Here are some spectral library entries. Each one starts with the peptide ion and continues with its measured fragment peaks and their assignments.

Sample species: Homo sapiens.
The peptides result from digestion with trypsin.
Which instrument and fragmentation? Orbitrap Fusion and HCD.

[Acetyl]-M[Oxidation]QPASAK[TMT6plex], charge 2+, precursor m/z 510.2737
(830.49 6%) y6+
(813.47 13%) y6-NH3+
(812.48 3%) y6-H2O+
(702.44 100%) y5+
(701.43 4%)
(685.37 1%)
(684.43 3%) y5-H2O+
(605.38 34%) y4+
(604.38 1%)
(587.37 2%) y4-H2O+
(534.34 47%) y3+
(533.34 2%)
(531.30 1%)
(516.33 3%) y3-H2O+
(478.27 2%) precursor-CH4SO++
(469.76 8%)
(447.31 28%) y2+
(446.31 1%)
(423.72 1%)
(420.19 1%)
(415.17 2%) b3+
(406.74 36%) y6-H2O++
(406.24 1%)
(376.28 31%) y1+
(375.27 1%)
(367.16 3%)
(351.72 15%) y5++
(349.15 5%)
(342.72 4%) y5-H2O++
(339.17 1%)
(318.11 11%) b2+
(309.16 1%)
(300.10 2%) b2-H2O+
(297.16 3%) QPA internal
(294.19 1%) y4-H2O++
(290.12 1%) a2+
(280.13 2%)
(267.68 2%)
(256.13 3%) PAS internal
(254.11 6%) b2-CH4SO+
(252.13 2%)
(248.18 1%)
(236.10 1%)
(230.17 7%) intact tag
(226.12 3%) QP internal
(209.09 4%)
(208.11 4%)
(207.08 4%)
(190.05 50%) b1+
(181.10 2%)
(173.46 3%)
(169.10 8%) PA internal
(162.06 4%) a1+
(159.08 3%) AS internal
(148.04 1%)
(143.08 1%)
(141.10 5%) PA-CO internal
(141.07 1%) AS-H2O internal
(110.07 3%)
(101.07 9%) imm Q
Chance of being right: 0.99

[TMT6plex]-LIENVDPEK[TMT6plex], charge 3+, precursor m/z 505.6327
(972.54 5%)
(971.54 5%)
(913.52 28%) b6+
(807.46 5%)
(798.49 8%) b5+
(770.50 4%) a5+
(717.40 12%) y4+
(709.45 8%)
(708.39 18%)
(704.32 10%)
(699.42 91%) b4+
(691.36 6%)
(687.42 11%)
(681.41 5%) b4-H2O+
(679.41 4%)
(671.43 5%) a4+
(619.37 8%)
(602.44 5%)
(602.37 100%) y3+
(596.36 24%)
(585.85 4%)
(585.38 37%) b3+
(584.37 4%)
(577.35 26%)
(570.79 6%)
(560.40 5%)
(545.32 8%)
(539.34 6%)
(528.30 4%)
(515.60 5%)
(515.33 8%)
(500.31 36%)
(499.64 8%)
(494.31 5%)
(490.82 13%)
(490.32 12%)
(489.36 7%)
(487.31 7%) y2-H2O+
(480.31 4%)
(456.34 38%) b2+
(444.29 5%)
(429.27 12%)
(406.76 11%)
(392.76 4%)
(376.28 68%) y1+
(365.24 11%)
(343.25 28%) b1+
(315.26 7%) a1+
(305.11 12%)
(301.69 39%) y3++
(280.13 5%)
(248.18 7%)
(230.17 31%) intact tag
(227.10 4%) PE internal
(215.10 5%) VD internal
(199.11 5%) PE-CO internal
(175.12 7%)
(174.05 7%)
(173.46 9%)
(173.45 8%)
(136.08 15%)
(120.08 36%)
(110.07 11%)
(102.05 8%) imm E
Chance of being right: 0.99

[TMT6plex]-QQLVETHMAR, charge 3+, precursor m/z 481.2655
(928.53 8%) b6+
(843.41 22%) y7+
(827.48 18%) b5+
(808.48 4%)
(807.48 4%)
(805.47 10%)
(804.47 10%)
(744.35 66%) y6+
(727.33 7%)
(726.34 16%) y6-H2O+
(698.44 23%) b4+
(660.89 9%)
(647.39 4%)
(640.99 7%)
(640.66 4%)
(631.83 6%)
(615.30 38%) y5+
(609.29 4%)
(599.37 67%) b3+
(598.28 4%) y5-NH3+
(590.32 6%)
(571.38 11%) a3+
(566.29 13%)
(552.86 9%)
(548.32 5%)
(530.29 4%)
(514.26 29%) y4+
(505.32 9%)
(503.29 7%)
(488.33 5%)
(486.29 100%) b2+
(485.28 6%)
(475.26 4%) precursor-H2O+++
(458.29 6%) a2+
(431.79 5%)
(387.75 5%)
(377.20 31%) y3+
(376.28 11%)
(375.25 27%)
(368.16 4%) ETH internal
(367.23 34%)
(363.67 6%) y6-H2O++
(358.23 19%) b1+
(343.18 4%)
(339.23 5%)
(308.15 11%) y5++
(303.18 6%)
(300.19 5%)
(286.19 5%)
(286.15 5%)
(257.63 20%) y4++
(248.18 31%)
(246.16 8%) y2+
(243.65 9%)
(239.11 6%) TH internal
(230.17 30%) intact tag
(229.65 10%)
(175.12 27%) y1+
(173.46 19%)
(170.12 12%)
(158.09 4%) y1-NH3+
(136.08 20%)
(110.07 31%) imm H
(102.06 9%) imm E
Chance of being right: 0.99